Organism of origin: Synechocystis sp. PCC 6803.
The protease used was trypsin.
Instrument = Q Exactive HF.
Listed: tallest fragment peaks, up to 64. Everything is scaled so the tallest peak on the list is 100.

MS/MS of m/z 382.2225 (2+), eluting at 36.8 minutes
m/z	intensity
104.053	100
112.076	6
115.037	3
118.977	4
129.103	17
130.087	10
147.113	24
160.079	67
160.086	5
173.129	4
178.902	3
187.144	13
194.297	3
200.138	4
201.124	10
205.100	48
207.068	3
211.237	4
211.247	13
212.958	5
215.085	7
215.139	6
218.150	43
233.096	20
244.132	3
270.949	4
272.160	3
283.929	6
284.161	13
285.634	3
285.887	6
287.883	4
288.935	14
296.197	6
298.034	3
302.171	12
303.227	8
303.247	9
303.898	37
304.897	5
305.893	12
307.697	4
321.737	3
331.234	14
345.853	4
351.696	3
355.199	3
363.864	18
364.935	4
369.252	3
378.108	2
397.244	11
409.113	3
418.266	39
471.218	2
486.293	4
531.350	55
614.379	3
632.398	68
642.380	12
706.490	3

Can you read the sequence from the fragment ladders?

At charge 2+, a precursor m/z of 382.2225 gives a neutral mass of 762.430 Da.

In the y series, reading runs from the C-terminus and begins at water plus a proton (19.018):
y1 147.113: +128.095 = K
y2 218.150: +71.037 = A
y3 331.234: +113.084 = L/I
y4 418.266: +87.032 = S
y5 531.350: +113.084 = L/I
y6 632.398: +101.048 = T
From: last y ion; to: whole peptide (MH+); difference: 131.04 = M

Calculated mass 762.431 Da; matched peptide MTLSIAK. The ladders do not distinguish L from I.

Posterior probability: 0.99
Annotation:
147.113,y1
218.150,y2
331.234,y3
418.266,y4
531.350,y5
632.398,y6
233.096,b2
129.103,y1-H2O
130.087,y1-NH3
200.138,y2-H2O
201.124,y2-NH3
307.697,y6-H2O++
215.085,b2-H2O
205.100,a2
187.144,internal-TL-CO
215.139,internal-TL
272.160,internal-SIA
284.161,internal-TLS-H2O
302.171,internal-TLS
104.053,immonium M